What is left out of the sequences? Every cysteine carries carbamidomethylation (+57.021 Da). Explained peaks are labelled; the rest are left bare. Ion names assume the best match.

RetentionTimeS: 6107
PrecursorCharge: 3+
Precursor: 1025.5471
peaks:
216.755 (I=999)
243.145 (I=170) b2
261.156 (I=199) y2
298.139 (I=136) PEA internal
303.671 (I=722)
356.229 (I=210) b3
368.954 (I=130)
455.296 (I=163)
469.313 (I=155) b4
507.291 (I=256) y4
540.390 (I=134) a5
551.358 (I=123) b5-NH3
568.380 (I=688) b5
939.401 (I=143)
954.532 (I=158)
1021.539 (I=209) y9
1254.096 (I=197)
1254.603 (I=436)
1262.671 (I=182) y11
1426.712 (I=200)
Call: KNILVPEAAEDLDGLAYLQGKDVDFVNK (confidence 90%)
Formula: C138H220N34O45
Calculated mass: 3073.5972 Da
Precursor error: +7.2 ppm
Intensity explained: 44%
Cleavages seen: 8 of 27
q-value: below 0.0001
Order taken from the database: K1-N2, P6-Y17, L18-Q19, G20-D24, F25-V26, N27-K28

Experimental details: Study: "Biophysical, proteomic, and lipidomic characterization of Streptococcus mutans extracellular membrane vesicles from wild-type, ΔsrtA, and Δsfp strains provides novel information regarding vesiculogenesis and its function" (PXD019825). The sample comes from Streptococcus mutans serotype C. The sample: material: cytoplasmic membrane; medium: Terleckyj defined medium; genotype: wild type. The proteins had been digested by trypsin. The data come from Q Exactive HF.